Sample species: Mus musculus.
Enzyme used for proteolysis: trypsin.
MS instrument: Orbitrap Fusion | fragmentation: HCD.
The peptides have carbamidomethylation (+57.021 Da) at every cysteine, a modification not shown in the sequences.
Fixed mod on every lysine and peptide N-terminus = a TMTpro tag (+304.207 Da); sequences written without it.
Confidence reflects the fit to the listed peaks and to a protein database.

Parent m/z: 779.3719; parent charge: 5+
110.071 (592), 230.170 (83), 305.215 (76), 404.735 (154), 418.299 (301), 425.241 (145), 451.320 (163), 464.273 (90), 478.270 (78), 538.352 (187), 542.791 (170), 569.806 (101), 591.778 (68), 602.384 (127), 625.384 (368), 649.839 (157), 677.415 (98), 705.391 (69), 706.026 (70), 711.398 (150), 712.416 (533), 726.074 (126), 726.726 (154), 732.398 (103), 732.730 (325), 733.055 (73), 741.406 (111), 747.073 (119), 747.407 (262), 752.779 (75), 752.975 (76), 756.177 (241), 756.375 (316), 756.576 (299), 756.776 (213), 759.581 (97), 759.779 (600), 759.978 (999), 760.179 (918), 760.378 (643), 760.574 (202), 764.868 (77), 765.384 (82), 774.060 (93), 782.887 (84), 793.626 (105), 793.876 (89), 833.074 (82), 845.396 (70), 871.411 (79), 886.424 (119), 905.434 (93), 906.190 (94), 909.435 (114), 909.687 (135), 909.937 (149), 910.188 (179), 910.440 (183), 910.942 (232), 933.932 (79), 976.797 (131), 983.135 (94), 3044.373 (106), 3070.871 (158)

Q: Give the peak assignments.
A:
y1 451.320
y2 538.352
y3 625.384
y4 712.416
y5^2 425.241
y8^2 569.806
y14^3 706.026
y17^3 833.074
y18^3 871.411
b1 418.299
b3 602.384
b7^2 591.778
b21 3044.373
b5-H3PO4^2 404.735
b6-H3PO4^2 478.270
b7-H3PO4^2 542.791
b9-H3PO4^2 649.839
b11-H3PO4^2 782.887
p-H3PO4^5 759.779
imm H 110.071
intact tag 305.215
p-H3PO4^5 13C 759.978
p-H3PO4^5 13C2 760.179
p-H3PO4^5 13C3 760.378

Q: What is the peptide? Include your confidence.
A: LPSHS(+79.97)FEVDHEDADKDEDTTSHSSSK (prob. 0.95)

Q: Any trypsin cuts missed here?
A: Cleavage did not occur after K15; the total is 1.